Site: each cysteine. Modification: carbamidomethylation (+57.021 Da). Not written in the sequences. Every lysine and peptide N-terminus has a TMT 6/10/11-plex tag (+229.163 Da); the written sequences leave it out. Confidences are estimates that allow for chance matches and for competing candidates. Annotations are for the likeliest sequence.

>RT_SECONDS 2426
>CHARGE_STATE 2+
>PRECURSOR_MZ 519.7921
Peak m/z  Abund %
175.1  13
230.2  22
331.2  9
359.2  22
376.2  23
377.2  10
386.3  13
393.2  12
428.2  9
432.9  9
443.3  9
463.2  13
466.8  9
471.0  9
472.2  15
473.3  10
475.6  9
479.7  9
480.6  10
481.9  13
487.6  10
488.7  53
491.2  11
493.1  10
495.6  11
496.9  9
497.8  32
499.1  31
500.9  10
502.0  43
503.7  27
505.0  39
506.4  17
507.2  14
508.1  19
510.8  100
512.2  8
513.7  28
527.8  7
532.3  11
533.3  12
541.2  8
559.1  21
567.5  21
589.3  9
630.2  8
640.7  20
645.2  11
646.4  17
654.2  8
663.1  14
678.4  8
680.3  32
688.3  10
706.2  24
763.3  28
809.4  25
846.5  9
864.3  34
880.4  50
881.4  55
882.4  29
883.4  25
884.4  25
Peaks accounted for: {"175.1": "y1", "680.3": "y6", "359.2": "b1", "472.2": "b2", "559.1": "b3", "763.3": "b5", "864.3": "b6", "541.2": "b3-H2O", "688.3": "b4-H2O", "331.2": "a1", "510.8": "parent-H2O++"}
Best candidate: ELSFGTR
P(correct): 98%
Modifications: only the fixed ones; Formula: C43[13C]4H76N11[15N]O14; Calculated monoisotopic mass: 1037.5708 Da; Backbone bonds with an ion: 5 of 6; Order not fixed by the main ion series: F4-G5

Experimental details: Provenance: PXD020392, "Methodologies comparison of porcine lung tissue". The sample was taken from Sus scrofa domesticus. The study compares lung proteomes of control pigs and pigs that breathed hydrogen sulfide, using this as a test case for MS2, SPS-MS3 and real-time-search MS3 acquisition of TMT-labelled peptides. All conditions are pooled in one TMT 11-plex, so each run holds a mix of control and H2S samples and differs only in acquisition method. Sample details: material: lung tissue; tmt mix: control and hydrogen sulfide inhalation lung samples; fraction: fraction 4. Proteolysis was carried out with trypsin. Setup: Orbitrap Fusion Lumos, CID. Fragment m/z values are accurate only to about 0.5.